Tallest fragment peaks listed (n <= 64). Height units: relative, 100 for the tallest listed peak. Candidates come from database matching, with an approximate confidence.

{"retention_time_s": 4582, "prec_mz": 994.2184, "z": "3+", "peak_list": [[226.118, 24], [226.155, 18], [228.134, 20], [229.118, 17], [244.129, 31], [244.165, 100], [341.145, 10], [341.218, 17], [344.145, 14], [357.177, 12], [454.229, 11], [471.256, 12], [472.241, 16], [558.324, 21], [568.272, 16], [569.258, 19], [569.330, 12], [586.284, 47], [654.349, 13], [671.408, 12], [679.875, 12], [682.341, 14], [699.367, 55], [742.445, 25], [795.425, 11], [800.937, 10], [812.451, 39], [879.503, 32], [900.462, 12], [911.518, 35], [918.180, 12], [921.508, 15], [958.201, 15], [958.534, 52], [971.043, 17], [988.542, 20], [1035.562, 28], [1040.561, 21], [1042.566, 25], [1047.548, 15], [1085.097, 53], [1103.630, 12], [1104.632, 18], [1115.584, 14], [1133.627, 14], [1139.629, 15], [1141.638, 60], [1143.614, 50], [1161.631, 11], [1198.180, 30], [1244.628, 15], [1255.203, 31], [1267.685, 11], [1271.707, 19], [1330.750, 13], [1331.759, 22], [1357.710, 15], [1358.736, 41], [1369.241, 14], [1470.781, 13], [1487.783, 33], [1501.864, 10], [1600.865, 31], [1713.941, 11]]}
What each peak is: 244.165 y(2) +PK; 558.324 y(5) +SNL; 671.408 y(6) +L; 742.445 y(7) +A; 879.503 y(8) +H; 1042.566 y(9) +Y; 1143.614 y(10) +T; 1271.707 y(11) +K; 1358.736 y(12) +S; 679.875 y(12)²⁺; 1487.783 y(13) +E; 1600.865 y(14) +L; 800.937 y(14)²⁺; 1713.941 y(15) +L; 921.508 y(16)²⁺ +Q; 971.043 y(17)²⁺ +V; 1035.562 y(18)²⁺ +E; 1085.097 y(19)²⁺ +V; 1141.638 y(20)²⁺ +L; 1198.180 y(21)²⁺ +L; 1255.203 y(22)²⁺ +N; 918.180 y(24)³⁺ +DK; 229.118 b(2) +LD; 344.145 b(3) +D; 472.241 b(4) +K; 586.284 b(5) +N; 699.367 b(6) +L; 812.451 b(7) +L; 911.518 b(8) +V; 1040.561 b(9) +E; 1139.629 b(10) +V; 1267.685 b(11) +Q; 1369.241 b(24)²⁺; 226.155 y(2)-H2O; 454.229 b(4)-H2O; 568.272 b(5)-H2O; 569.258 b(5)-NH3; 682.341 b(6)-NH3; 795.425 b(7)-NH3; 988.542 precursor-NH3³⁺; 228.134 int. NL; 244.129 int. DK; 341.218 int. NLL; 357.177 int. EVQ; 471.256 int. DKNL
Rank 1: LDDKNLLVEVQLLESKTYHALSNLPK, probability 99%
PTMs: none; Chemical formula: C134H222N34O42; Bond coverage: 21 of 25; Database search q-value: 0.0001; Taxon: Drosophila melanogaster

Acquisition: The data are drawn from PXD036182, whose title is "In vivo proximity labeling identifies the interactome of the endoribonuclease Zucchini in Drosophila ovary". This sample is of Drosophila melanogaster origin. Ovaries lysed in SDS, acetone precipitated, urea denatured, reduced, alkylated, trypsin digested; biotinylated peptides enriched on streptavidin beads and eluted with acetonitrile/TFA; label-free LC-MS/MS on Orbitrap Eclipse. Sample details: material: ovary; genotype: transgenic Zucchini-TurboID; treatment: bait: Zucchini-TurboID; extract: streptavidin-enriched biotinylated peptides. The proteins had been digested by trypsin. Spectra from Orbitrap Eclipse, fragmentation method HCD.